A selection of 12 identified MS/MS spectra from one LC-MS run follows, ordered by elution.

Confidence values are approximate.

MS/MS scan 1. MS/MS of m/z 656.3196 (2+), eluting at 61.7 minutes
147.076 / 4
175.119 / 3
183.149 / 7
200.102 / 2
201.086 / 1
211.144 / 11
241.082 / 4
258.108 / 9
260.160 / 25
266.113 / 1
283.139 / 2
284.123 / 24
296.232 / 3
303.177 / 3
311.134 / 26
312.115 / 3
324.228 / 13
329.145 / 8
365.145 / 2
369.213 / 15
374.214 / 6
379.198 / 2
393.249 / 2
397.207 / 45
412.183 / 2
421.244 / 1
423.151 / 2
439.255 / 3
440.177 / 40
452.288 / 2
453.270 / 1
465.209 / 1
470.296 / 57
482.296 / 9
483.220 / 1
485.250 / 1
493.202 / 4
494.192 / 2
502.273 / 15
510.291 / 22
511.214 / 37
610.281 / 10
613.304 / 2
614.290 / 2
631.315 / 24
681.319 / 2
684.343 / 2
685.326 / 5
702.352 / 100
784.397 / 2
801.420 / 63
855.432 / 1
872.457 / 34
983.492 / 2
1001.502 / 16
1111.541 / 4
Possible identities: {"(pyro)-QAQEAVAEQAQR": 0.99}
Chemical formula: C53H86N18O21
Explained intensity: 63%
Neutral mass: 1310.625 Da
What each peak is:
ion	m/z
y(1)	175.119
y(2)	303.177
y(3)	374.214
y(4)	502.273
y(5)	631.315
y(6)	702.352
y(7)	801.420
y(8)	872.457
y(9)	1001.502
b(3)	311.134
b(4)	440.177
b(5)	511.214
b(6)	610.281
b(7)	681.319
y(4)-17	485.250
y(5)-18	613.304
y(5)-17	614.290
y(6)-18	684.343
y(6)-17	685.326
y(7)-17	784.397
y(8)-17	855.432
y(9)-18	983.492
y(10)-18	1111.541
b(4)-17	423.151
b(5)-18	493.202
b(5)-17	494.192
a(3)	283.139
a(4)	412.183
a(5)	483.220
int. AQ	200.102
int. EA	201.086
int. QE	258.108
int. AQE	329.145

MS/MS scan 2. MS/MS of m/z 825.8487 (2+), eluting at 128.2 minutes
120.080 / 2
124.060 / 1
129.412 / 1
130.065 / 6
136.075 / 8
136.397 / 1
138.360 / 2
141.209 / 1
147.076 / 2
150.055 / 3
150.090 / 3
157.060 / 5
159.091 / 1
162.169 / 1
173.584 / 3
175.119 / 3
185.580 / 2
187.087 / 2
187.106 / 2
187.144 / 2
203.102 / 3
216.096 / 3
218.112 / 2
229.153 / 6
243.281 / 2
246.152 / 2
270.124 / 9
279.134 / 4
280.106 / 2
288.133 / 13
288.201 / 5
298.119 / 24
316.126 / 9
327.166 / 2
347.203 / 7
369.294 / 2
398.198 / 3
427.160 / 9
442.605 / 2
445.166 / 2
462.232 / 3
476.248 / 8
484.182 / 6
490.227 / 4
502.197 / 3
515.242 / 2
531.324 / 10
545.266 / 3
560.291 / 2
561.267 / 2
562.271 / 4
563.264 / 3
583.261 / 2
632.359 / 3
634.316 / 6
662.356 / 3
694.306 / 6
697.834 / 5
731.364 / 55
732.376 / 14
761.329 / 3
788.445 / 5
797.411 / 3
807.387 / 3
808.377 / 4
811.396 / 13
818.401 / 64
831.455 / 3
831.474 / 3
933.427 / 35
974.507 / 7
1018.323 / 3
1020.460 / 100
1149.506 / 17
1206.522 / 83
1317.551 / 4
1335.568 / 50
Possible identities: {"EWEGESDSPSAETAR": 0.99}
Chemical formula: C67H99N19O30
Explained intensity: 71%
Neutral mass: 1649.683 Da
What each peak is:
ion	m/z
y(1)	175.119
y(2)	246.152
y(3)	347.203
y(4)	476.248
y(6)	634.316
y(7)	731.364
y(8)	818.401
y(9)	933.427
y(10)	1020.460
y(11)	1149.506
y(12)	1206.522
y(13)	1335.568
y(14)^2+	761.329
b(2)	316.126
b(3)	445.166
b(4)	502.197
y(13)-18	1317.551
b(2)-18	298.119
b(3)-18	427.160
b(4)-18	484.182
a(2)	288.133
immonium W	159.091

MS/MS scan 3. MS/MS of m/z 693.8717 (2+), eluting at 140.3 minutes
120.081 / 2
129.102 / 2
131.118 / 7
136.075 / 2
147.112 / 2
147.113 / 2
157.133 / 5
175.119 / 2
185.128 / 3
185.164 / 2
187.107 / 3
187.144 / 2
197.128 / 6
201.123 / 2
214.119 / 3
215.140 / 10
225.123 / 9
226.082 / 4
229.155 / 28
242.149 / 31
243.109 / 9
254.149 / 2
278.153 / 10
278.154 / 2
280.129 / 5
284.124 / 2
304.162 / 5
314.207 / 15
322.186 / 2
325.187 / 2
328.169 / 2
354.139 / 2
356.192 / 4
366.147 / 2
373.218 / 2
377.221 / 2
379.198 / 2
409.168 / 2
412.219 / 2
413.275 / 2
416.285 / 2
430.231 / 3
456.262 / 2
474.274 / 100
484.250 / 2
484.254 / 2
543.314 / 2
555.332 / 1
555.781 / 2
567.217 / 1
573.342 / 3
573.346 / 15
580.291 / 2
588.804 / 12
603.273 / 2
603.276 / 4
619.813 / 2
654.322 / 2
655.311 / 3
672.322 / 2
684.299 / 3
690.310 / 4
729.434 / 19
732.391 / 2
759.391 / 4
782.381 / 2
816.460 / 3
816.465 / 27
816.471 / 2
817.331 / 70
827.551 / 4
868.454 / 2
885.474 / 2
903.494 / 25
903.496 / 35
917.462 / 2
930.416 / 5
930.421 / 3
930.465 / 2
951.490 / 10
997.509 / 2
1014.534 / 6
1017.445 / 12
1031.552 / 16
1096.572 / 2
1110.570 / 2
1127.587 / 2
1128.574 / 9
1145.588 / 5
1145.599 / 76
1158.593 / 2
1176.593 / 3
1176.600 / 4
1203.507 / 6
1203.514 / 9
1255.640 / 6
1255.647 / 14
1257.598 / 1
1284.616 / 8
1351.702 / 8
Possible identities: {"IQNQSSGVVPVMK": 0.99}
Chemical formula: C59H103N17O19S
Explained intensity: 50%
Neutral mass: 1385.729 Da
What each peak is:
ion	m/z
y(1)	147.113
y(2)	278.153
y(3)	377.221
y(4)	474.274
y(5)	573.342
y(7)	729.434
y(8)	816.465
y(9)	903.496
y(10)	1031.552
y(11)	1145.599
b(2)	242.149
b(3)	356.192
b(4)	484.250
y(1)-18	129.102
y(4)-18	456.262
y(10)-17	1014.534
y(11)-18	1127.587
y(11)-17	1128.574
y(12)-18	1255.647
b(2)-17	225.123
int. VP	197.128
int. QN	243.109
int. PVM	328.169

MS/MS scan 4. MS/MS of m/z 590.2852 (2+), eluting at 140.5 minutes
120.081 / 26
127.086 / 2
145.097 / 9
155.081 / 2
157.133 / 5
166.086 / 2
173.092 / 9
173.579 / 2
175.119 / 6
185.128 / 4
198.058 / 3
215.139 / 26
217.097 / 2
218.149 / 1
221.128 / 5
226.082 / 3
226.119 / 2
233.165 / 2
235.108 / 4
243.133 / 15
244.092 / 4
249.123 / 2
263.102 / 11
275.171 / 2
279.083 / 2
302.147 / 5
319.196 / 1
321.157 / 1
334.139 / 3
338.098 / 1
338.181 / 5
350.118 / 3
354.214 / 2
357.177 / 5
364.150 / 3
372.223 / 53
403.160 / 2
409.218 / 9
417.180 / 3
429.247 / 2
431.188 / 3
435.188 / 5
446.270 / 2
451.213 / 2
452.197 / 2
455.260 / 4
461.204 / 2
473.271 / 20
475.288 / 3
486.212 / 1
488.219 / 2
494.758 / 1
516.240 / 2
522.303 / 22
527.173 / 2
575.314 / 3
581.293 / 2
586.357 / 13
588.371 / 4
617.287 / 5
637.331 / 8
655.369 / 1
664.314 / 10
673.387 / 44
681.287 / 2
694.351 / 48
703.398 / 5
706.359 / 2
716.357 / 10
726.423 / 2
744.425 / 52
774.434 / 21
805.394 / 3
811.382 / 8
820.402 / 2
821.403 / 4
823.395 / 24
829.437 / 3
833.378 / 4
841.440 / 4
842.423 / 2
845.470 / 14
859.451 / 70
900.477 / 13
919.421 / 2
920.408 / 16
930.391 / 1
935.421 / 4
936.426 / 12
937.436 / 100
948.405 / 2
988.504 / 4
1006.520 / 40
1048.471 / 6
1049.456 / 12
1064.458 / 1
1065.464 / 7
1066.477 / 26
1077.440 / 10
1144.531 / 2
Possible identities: {"LENEGDLAYR": 0.99}
Chemical formula: C50H78N14O19
Explained intensity: 35%
Neutral mass: 1178.556 Da
What each peak is:
ion	m/z
y(1)	175.119
y(2)	338.181
y(3)	409.218
y(4)	522.303
y(5)	637.331
y(6)	694.351
y(7)	823.395
y(8)	937.436
y(9)	1066.477
b(2)	243.133
b(3)	357.177
y(2)-17	321.157
y(8)-18	919.421
y(8)-17	920.408
y(9)-18	1048.471
y(9)-17	1049.456
a(2)	215.139

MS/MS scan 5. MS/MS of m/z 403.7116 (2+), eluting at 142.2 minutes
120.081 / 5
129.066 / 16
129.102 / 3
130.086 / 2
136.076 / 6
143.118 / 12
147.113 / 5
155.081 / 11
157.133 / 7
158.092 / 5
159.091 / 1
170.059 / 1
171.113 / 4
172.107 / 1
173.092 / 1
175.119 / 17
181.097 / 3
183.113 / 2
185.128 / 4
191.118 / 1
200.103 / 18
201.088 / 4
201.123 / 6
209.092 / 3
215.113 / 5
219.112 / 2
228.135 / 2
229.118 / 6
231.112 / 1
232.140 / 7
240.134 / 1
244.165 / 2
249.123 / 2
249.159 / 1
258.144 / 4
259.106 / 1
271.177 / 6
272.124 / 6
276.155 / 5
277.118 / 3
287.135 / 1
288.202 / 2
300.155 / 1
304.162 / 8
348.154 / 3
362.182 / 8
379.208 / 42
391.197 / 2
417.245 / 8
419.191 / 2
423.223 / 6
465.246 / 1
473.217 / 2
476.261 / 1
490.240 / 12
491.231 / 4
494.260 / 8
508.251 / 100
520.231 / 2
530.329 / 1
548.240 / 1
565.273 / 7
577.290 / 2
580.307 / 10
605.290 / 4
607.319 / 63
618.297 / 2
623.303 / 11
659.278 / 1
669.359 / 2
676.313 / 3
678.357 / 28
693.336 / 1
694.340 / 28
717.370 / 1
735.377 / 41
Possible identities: {"AGAVEFGR": 0.99}
Chemical formula: C35H55N11O11
Explained intensity: 68%
Neutral mass: 805.409 Da
What each peak is:
ion	m/z
y(1)	175.119
y(2)	232.140
y(3)	379.208
y(4)	508.251
y(5)	607.319
y(5)^2+	304.162
y(6)	678.357
y(7)	735.377
b(2)	129.066
b(3)	200.103
y(1)-17	158.092
y(2)-17	215.113
y(3)-17	362.182
y(4)-18	490.240
y(7)-18	717.370
a(3)	172.107
int. AV-28	143.118
int. AV	171.113
int. VE-28	201.123
int. GAV	228.135
int. VE	229.118
int. EF-28	249.123
int. EF-18	259.106
int. EF	277.118
int. AVE	300.155
immonium F	120.081

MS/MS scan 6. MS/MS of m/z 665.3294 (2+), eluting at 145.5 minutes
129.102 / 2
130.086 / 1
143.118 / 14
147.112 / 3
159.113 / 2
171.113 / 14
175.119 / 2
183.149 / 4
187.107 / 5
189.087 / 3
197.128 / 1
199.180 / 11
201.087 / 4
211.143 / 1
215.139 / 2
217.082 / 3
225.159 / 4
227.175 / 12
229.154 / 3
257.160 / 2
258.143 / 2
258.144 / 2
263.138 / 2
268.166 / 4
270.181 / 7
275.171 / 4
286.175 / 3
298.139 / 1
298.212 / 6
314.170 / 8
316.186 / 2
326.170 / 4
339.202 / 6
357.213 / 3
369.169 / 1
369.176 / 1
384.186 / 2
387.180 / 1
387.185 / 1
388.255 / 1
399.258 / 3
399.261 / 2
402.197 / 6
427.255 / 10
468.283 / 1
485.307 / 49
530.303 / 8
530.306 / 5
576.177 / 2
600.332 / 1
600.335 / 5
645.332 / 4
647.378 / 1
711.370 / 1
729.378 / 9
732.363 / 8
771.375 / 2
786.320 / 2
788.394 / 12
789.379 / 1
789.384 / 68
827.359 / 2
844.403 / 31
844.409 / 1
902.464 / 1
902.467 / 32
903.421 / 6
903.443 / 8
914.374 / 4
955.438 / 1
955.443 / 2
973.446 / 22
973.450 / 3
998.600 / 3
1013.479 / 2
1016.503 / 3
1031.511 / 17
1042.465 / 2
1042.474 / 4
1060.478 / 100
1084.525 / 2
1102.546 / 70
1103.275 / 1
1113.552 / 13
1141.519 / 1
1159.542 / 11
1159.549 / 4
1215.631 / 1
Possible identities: {"GLVSEDEDPLQK": 0.99}
Chemical formula: C56H92N14O23
Explained intensity: 44%
Neutral mass: 1328.644 Da
What each peak is:
ion	m/z
y(1)	147.112
y(2)	275.171
y(3)	388.255
y(4)	485.307
y(5)	600.335
y(6)	729.378
y(7)	844.403
y(8)	973.446
y(9)	1060.478
y(10)	1159.549
b(2)	171.113
b(3)	270.181
b(4)	357.213
y(1)-18	129.102
y(1)-17	130.086
y(2)-18	257.160
y(2)-17	258.144
y(4)-17	468.283
y(6)-18	711.370
y(8)-18	955.438
y(9)-18	1042.465
b(4)-18	339.202
a(2)	143.118
int. VS-28	159.113
int. PL-28	183.149
int. VS	187.107
int. SE-28	189.087
int. PL	211.143
int. SE	217.082
int. DPL	326.170

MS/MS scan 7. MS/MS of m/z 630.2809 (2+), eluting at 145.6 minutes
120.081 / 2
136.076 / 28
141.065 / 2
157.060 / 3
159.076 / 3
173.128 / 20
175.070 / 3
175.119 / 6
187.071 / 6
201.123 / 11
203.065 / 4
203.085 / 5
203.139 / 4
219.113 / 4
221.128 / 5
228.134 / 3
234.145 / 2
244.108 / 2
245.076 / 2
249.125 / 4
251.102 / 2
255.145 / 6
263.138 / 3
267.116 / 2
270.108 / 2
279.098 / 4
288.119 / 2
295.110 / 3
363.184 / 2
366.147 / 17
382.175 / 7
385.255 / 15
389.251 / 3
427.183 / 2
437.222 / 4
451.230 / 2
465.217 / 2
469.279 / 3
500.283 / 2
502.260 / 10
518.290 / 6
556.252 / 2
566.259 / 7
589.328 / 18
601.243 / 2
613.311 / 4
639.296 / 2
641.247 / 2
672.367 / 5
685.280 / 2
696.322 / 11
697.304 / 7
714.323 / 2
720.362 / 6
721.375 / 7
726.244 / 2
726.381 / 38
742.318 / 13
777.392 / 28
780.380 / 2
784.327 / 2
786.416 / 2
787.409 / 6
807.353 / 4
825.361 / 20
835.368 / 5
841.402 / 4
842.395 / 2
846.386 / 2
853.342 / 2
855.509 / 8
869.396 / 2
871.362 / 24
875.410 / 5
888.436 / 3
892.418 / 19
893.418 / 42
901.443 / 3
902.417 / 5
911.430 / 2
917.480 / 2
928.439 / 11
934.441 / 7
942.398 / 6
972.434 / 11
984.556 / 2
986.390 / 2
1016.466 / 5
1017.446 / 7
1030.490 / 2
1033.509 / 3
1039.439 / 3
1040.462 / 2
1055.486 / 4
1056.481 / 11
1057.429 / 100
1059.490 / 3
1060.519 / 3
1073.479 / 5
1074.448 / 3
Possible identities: {"GETFEGFEESK": 0.90}
Chemical formula: C55H78N12O22
Explained intensity: 11%
Neutral mass: 1258.547 Da
What each peak is:
ion	m/z
y(2)	234.145
y(3)	363.184
y(5)	639.296
y(6)	696.322
y(7)	825.361
y(8)	972.434
y(9)	1073.479
b(2)	187.071
b(3)	288.119
y(7)-18	807.353
y(9)-18	1055.486
b(3)-18	270.108
a(2)	159.076
immonium F	120.081

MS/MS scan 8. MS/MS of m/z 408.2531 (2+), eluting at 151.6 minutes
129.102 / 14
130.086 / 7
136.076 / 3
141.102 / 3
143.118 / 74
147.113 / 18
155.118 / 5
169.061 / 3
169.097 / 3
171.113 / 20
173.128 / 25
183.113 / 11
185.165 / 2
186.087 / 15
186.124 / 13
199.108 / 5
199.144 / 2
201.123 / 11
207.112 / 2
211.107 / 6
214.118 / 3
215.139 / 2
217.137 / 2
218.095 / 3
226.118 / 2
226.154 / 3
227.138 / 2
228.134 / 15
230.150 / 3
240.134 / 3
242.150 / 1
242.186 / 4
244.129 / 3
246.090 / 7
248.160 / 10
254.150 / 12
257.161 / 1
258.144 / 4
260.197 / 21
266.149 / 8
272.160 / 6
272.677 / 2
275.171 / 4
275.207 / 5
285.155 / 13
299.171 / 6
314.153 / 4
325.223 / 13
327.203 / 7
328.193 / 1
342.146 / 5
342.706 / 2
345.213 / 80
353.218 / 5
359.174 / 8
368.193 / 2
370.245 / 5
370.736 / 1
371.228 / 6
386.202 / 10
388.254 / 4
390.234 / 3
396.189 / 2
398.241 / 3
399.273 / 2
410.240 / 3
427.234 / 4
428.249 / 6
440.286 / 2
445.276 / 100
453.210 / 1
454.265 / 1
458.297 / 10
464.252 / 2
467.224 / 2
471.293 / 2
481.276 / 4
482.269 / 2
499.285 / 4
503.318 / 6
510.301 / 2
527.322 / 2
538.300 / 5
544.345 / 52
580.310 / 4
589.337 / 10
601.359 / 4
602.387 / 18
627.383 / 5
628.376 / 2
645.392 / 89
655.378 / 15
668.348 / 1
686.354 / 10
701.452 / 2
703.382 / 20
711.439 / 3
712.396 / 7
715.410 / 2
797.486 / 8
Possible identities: {"GLTVGQLK": 0.99}
Chemical formula: C36H66N10O11
Explained intensity: 59%
Neutral mass: 814.492 Da
What each peak is:
ion	m/z
y(1)	147.113
y(2)	260.197
y(3)	388.254
y(4)	445.276
y(5)	544.345
y(5)^2+	272.677
y(6)	645.392
b(2)	171.113
b(3)	272.160
b(4)	371.228
b(5)	428.249
y(1)-18	129.102
y(1)-17	130.086
y(2)-18	242.186
y(3)-18	370.245
y(5)-17	527.322
y(6)-18	627.383
y(7)-18^2+	370.736
b(3)-18	254.150
b(4)-18	353.218
b(5)-18	410.240
b(6)-18	538.300
a(2)	143.118
int. TV-28	173.128
int. TV-18	183.113
int. GQ	186.087
int. TV	201.123
int. LT	215.139
int. TVG-18	240.134
int. QL	242.150
int. TVG	258.144
int. VGQ	285.155
int. GQL	299.171
int. TVGQ	386.202
int. VGQL	398.241

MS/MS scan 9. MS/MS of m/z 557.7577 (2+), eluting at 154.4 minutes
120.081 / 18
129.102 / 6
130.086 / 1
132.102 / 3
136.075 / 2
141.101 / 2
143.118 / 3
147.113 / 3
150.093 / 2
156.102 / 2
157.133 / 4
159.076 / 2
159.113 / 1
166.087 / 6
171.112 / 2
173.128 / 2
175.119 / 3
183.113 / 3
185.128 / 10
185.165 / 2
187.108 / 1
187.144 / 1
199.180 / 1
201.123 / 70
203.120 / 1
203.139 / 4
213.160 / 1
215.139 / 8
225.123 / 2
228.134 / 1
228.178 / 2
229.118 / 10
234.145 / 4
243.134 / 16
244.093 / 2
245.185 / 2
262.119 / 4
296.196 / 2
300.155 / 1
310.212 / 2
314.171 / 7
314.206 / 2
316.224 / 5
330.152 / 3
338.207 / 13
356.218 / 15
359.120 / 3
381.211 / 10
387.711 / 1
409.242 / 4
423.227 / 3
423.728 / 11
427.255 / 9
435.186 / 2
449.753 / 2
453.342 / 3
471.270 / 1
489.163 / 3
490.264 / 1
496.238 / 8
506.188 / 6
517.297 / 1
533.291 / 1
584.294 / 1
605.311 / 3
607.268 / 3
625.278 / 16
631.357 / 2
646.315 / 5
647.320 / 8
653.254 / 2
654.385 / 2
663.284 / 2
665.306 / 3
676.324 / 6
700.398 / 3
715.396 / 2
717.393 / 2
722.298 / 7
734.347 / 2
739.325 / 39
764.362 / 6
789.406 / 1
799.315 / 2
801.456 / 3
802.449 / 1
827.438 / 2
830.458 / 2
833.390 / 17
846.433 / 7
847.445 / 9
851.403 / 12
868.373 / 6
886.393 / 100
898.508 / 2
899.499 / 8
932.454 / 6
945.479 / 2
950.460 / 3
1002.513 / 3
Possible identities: {"DIFNEDFSK": 0.99}
Chemical formula: C50H71N11O18
Explained intensity: 51%
Neutral mass: 1113.501 Da
What each peak is:
ion	m/z
y(1)	147.113
y(2)	234.145
y(3)	381.211
y(4)	496.238
y(5)	625.278
y(6)	739.325
y(7)	886.393
b(2)	229.118
y(1)-18	129.102
y(1)-17	130.086
y(5)-18	607.268
y(6)-17	722.298
y(7)-18	868.373
y(7)-17^2+	435.186
a(2)	201.123
int. NE	244.093
int. FN	262.119
int. NED	359.120
int. FNED	506.188
immonium F	120.081

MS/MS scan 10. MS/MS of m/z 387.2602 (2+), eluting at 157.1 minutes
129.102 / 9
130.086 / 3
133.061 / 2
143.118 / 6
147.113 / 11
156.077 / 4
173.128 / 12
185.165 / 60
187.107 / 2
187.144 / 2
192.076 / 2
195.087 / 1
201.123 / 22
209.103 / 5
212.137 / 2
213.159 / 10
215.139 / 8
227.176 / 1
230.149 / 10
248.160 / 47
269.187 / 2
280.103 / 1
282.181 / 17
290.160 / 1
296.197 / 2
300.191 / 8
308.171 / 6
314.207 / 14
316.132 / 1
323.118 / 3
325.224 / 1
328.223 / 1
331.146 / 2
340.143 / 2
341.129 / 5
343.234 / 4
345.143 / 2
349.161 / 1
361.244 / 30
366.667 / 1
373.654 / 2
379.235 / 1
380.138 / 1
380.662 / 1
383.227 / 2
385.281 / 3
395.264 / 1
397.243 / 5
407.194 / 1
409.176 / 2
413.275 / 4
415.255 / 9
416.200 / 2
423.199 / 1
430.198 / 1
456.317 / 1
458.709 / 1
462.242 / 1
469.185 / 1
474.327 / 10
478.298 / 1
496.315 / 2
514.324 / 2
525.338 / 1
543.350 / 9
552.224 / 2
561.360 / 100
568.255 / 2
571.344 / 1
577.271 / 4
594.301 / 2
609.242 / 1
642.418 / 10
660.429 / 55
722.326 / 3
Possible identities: {"IVSLLTK": 0.99}
Chemical formula: C36H68N8O10
Explained intensity: 83%
Neutral mass: 772.506 Da
What each peak is:
ion	m/z
y(1)	147.113
y(2)	248.160
y(3)	361.244
y(4)	474.327
y(5)	561.360
y(6)	660.429
b(2)	213.159
b(3)	300.191
b(4)	413.275
y(1)-18	129.102
y(1)-17	130.086
y(2)-18	230.149
y(3)-18	343.234
y(4)-18	456.317
y(5)-18	543.350
y(6)-18	642.418
b(3)-18	282.181
b(4)-18	395.264
a(2)	185.165
a(4)	385.281
int. SL-28	173.128
int. VS	187.107
int. LT-28	187.144
int. SL	201.123
int. LT	215.139
int. LL	227.176
int. SLL-18	296.197
int. SLL	314.207
int. LLT	328.223
int. SLLT	415.255

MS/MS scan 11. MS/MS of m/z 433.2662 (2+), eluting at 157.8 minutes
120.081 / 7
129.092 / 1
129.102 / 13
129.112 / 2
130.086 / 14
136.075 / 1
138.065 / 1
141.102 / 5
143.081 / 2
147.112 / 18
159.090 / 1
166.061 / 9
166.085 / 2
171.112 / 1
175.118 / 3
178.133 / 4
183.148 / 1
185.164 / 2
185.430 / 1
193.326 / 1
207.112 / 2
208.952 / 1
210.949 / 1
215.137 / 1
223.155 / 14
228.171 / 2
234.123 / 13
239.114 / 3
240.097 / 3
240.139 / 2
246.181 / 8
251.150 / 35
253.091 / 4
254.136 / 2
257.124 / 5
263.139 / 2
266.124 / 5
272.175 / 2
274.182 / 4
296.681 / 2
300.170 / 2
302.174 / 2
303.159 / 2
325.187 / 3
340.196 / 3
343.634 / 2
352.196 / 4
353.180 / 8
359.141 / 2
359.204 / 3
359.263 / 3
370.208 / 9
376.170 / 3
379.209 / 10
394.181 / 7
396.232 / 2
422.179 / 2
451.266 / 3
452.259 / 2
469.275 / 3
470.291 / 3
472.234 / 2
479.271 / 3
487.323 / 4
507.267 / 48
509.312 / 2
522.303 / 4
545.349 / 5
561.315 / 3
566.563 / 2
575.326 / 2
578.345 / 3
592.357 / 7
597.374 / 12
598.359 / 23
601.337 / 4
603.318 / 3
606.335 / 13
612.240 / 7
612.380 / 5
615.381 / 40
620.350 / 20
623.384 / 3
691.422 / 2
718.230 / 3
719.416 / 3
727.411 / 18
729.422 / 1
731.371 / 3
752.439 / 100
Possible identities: {"LHQQLVK": 0.99}
Chemical formula: C39H68N12O10
Explained intensity: 64%
Neutral mass: 864.518 Da
What each peak is:
ion	m/z
y(1)	147.112
y(2)	246.181
y(3)	359.263
y(4)	487.323
y(5)	615.381
y(6)	752.439
b(2)	251.150
b(3)	379.209
b(4)	507.267
b(4)^2+	254.136
b(5)	620.350
b(6)	719.416
y(1)-18	129.102
y(1)-17	130.086
y(2)-18	228.171
y(5)-17	598.359
b(5)-17	603.318
a(2)	223.155
a(4)	479.271
a(5)	592.357
a(6)	691.422
int. QQ	257.124
int. HQ	266.124
int. QQL	370.208
int. HQQ	394.181
int. QQLV	469.275

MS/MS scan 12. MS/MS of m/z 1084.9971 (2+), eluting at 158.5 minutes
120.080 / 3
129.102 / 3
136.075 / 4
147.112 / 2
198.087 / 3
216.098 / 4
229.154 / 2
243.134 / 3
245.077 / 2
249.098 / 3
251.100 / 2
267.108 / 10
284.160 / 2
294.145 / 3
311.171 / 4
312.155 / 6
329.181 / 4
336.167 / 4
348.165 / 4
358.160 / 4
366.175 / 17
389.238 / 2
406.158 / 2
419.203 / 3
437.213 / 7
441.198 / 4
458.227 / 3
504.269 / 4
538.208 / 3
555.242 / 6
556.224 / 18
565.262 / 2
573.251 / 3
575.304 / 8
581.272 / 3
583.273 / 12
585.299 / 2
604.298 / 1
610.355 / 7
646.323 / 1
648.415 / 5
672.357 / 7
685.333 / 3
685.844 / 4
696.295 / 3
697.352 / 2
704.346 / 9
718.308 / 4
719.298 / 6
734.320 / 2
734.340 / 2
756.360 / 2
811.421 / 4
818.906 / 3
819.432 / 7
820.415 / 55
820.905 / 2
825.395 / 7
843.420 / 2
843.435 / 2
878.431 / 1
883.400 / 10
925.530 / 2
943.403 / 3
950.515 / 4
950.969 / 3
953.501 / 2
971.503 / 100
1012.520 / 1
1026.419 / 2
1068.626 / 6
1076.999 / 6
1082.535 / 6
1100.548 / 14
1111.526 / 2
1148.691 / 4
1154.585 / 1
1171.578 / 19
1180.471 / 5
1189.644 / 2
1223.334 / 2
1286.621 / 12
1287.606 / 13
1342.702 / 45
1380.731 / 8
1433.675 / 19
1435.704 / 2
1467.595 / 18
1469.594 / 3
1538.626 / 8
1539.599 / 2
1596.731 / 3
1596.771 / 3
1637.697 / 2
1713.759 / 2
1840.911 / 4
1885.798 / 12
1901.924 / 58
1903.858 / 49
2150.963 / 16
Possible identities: {"QSIEDYFDAEPGLEADLEK": 0.99}
Chemical formula: C95H141N21O37
Explained intensity: 38%
Neutral mass: 2167.980 Da
What each peak is:
ion	m/z
y(1)	147.112
y(3)	389.238
y(4)	504.269
y(5)	575.304
y(6)	704.346
y(9)	971.503
y(10)	1100.548
y(11)	1171.578
y(12)	1286.621
y(13)	1433.675
y(14)	1596.731
b(2)	216.098
b(3)	329.181
b(4)	458.227
b(5)	573.251
y(1)-18	129.102
y(9)-18	953.501
y(10)-18	1082.535
b(2)-18	198.087
b(3)-18	311.171
b(3)-17	312.155
b(4)-17	441.198
b(5)-18	555.242
b(5)-17	556.224
b(6)-18	718.308
b(6)-17	719.298
b(10)-18	1180.471
int. IED	358.160
int. PGLEAD	583.273
immonium F	120.080
immonium Y	136.075

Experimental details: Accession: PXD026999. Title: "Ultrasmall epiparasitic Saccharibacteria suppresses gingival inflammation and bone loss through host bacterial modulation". The material is from Schaalia odontolytica. Sample conditions: material: cell wall; medium: brain heart infusion (BHI) broth; time: 24 h growth; extract: mutanolysin-released cell wall proteins. Digested with trypsin. MS instrument: Orbitrap Fusion.